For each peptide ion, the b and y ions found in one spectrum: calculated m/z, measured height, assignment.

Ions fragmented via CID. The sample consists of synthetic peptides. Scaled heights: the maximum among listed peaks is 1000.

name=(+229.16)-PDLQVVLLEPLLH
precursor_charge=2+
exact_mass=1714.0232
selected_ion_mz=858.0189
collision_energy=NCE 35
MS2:
1559.961,200 <b12>
1446.877,110 <b11>
1333.793,20 <b10>
1273.788,80 <y11>
1236.740,1000 <b9>
1160.704,20 <y10>
1107.698,400 <b8>
1032.645,30 <y9>
994.613,430 <b7>
933.577,40 <y8>
881.529,440 <b6>
834.508,70 <y7>
782.461,280 <b5>
721.424,50 <y6>
694.911,20 <y12^2+>
683.393,140 <b4>
608.340,40 <y5>
555.334,70 <b3>
479.298,350 <y4>
442.250,180 <b2>
382.245,10 <y3>
269.161,60 <y2>

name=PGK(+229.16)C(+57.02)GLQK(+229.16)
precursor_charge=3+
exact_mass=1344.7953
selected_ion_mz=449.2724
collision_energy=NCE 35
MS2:
842.476,30 <b6>
834.471,20 <y5>
729.392,20 <b5>
674.440,180 <y4>
672.370,20 <b4>
624.879,470 <y7^2+>
617.418,230 <y3>
596.368,430 <y6^2+>
512.339,450 <b3>
504.334,1000 <y2>
485.771,270 <b7^2+>
421.741,510 <b6^2+>
417.739,210 <y5^2+>
376.276,680 <y1>
365.199,160 <b5^2+>
337.724,40 <y4^2+>
336.689,200 <b4^2+>
309.213,20 <y3^2+>
256.673,90 <b3^2+>
252.671,40 <y2^2+>
188.642,10 <y1^2+>
155.081,40 <b2>

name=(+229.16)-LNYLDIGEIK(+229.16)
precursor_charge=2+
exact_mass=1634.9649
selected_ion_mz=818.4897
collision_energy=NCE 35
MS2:
1293.725,190 <y9>
1260.704,130 <b9>
1179.682,110 <y8>
1147.620,260 <b8>
1018.577,80 <b7>
1016.619,180 <y7>
961.556,200 <b6>
903.535,240 <y6>
848.472,1000 <b5>
788.508,840 <y5>
733.445,180 <b4>
675.424,330 <y4>
620.361,180 <b3>
618.402,50 <y3>
489.360,220 <y2>
457.297,120 <b2>
376.276,190 <y1>
343.254,90 <b1>

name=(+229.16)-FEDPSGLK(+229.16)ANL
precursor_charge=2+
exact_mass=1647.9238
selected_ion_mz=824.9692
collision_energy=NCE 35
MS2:
1272.700,30 <y10>
1143.657,60 <y9>
1028.630,930 <y8>
975.498,40 <b7>
931.577,10 <y7>
844.545,30 <y6>
805.393,20 <b5>
787.524,10 <y5>
759.422,330 <b10^2+>
718.361,20 <b4>
702.400,90 <b9^2+>
674.440,50 <y4>
666.882,230 <b8^2+>
621.308,1000 <b3>
506.281,90 <b2>
377.239,40 <b1>

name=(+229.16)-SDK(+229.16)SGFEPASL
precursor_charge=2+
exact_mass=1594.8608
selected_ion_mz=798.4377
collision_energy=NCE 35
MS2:
1279.673,10 <y10>
1209.652,330 <b7>
1164.646,130 <y9>
1080.609,80 <b6>
933.541,20 <b5>
876.519,20 <b4>
732.890,170 <b10^2+>
720.356,10 <y7>
689.374,530 <b9^2+>
653.856,200 <b8^2+>
605.329,1000 <b7^2+>
540.808,190 <b6^2+>
467.274,40 <b5^2+>
432.229,150 <b2>
387.224,70 <y4>
317.202,10 <b1>

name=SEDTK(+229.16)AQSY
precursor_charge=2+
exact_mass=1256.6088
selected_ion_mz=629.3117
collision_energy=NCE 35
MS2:
1076.542,40 <b8>
1041.541,80 <y7>
989.510,670 <b7>
926.514,90 <y6>
861.452,390 <b6>
825.467,70 <y5>
790.414,530 <b5>
585.796,180 <y8^2+>
538.775,1000 <b8^2+>
521.274,430 <y7^2+>
495.259,540 <b7^2+>
468.209,180 <y4>
463.761,90 <y6^2+>
433.157,70 <b4>
431.229,100 <b6^2+>
413.237,50 <y5^2+>
397.172,130 <y3>
395.711,40 <b5^2+>
332.109,80 <b3>
269.113,320 <y2>
217.082,60 <b2>
182.081,40 <y1>

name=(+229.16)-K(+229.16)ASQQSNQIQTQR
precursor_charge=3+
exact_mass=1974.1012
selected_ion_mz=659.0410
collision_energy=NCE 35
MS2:
1443.832,16 <b9>
1388.688,94 <y12>
1317.651,94 <y11>
1230.619,62 <y10>
1202.689,31 <b7>
1102.560,344 <y9>
1088.646,62 <b6>
1001.614,62 <b5>
974.501,422 <y8>
901.002,766 <b12^2+>
887.469,422 <y7>
873.556,312 <b4>
836.973,328 <b11^2+>
786.449,1000 <b10^2+>
773.426,469 <y6>
745.497,125 <b3>
722.420,578 <b9^2+>
694.847,62 <y12^2+>
665.878,938 <b8^2+>
658.465,31 <b2>
645.368,625 <y5>
601.848,500 <b7^2+>
587.428,297 <b1>
551.784,109 <y9^2+>
544.827,469 <b6^2+>
532.284,469 <y4>
501.311,562 <b5^2+>
487.754,594 <y8^2+>
444.238,62 <y7^2+>
437.282,516 <b4^2+>
404.225,234 <y3>
387.217,94 <y6^2+>
373.252,219 <b3^2+>
329.736,109 <b2^2+>
323.188,109 <y5^2+>
303.178,141 <y2>
294.218,78 <b1^2+>
266.646,16 <y4^2+>

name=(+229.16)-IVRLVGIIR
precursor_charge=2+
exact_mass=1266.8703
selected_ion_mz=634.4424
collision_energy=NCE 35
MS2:
1093.766,1000 <b8>
980.682,250 <b7>
925.631,91 <y8>
867.598,45 <b6>
826.562,68 <y7>
810.576,68 <b5>
711.508,23 <b4>
670.461,295 <y6>
598.424,250 <b3>
557.377,227 <y5>
547.387,455 <b8^2+>
490.845,250 <b7^2+>
463.319,68 <y8^2+>
458.309,68 <y4>
442.323,114 <b2>
434.303,68 <b6^2+>
401.287,23 <y3>
343.254,159 <b1>
288.203,45 <y2>

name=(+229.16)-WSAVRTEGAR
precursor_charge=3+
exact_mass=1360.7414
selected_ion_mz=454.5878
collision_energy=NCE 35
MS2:
930.536,11 <b6>
673.387,174 <b4>
594.322,1000 <b9^2+>
574.319,380 <b3>
558.804,370 <b8^2+>
533.268,337 <y5>
530.293,283 <b7^2+>
503.282,141 <b2>
473.757,163 <y9^2+>
465.772,87 <b6^2+>
432.220,750 <y4>
430.241,185 <y8^2+>
416.250,120 <b1>
415.248,467 <b5^2+>
394.722,43 <y7^2+>
345.188,54 <y6^2+>
303.178,250 <y3>
267.138,22 <y5^2+>
246.156,109 <y2>
175.119,283 <y1>

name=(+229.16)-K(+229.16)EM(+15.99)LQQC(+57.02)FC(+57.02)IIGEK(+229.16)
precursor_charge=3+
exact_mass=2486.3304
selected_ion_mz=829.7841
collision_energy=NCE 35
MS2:
1771.874,20 <y12>
1539.806,20 <b8>
1511.755,10 <y10>
1383.696,60 <y9>
1255.638,130 <y8>
1232.707,40 <b6>
1104.649,70 <b5>
1095.607,190 <y7>
1056.538,230 <b13^2+>
992.017,180 <b12^2+>
976.590,40 <b4>
963.506,770 <b11^2+>
950.962,40 <y13^2+>
948.539,350 <y6>
906.964,870 <b10^2+>
863.506,10 <b3>
850.422,660 <b9^2+>
812.923,30 <y11^2+>
788.508,370 <y5>
770.407,230 <b8^2+>
756.381,120 <y10^2+>
716.471,60 <b2>
696.873,250 <b7^2+>
692.352,60 <y9^2+>
675.424,870 <y4>
628.322,20 <y8^2+>
616.857,190 <b6^2+>
587.428,30 <b1>
562.340,1000 <y3>
552.828,110 <b5^2+>
505.318,190 <y2>
488.799,40 <b4^2+>
474.773,40 <y6^2+>
432.257,20 <b3^2+>
376.276,230 <y1>
358.739,60 <b2^2+>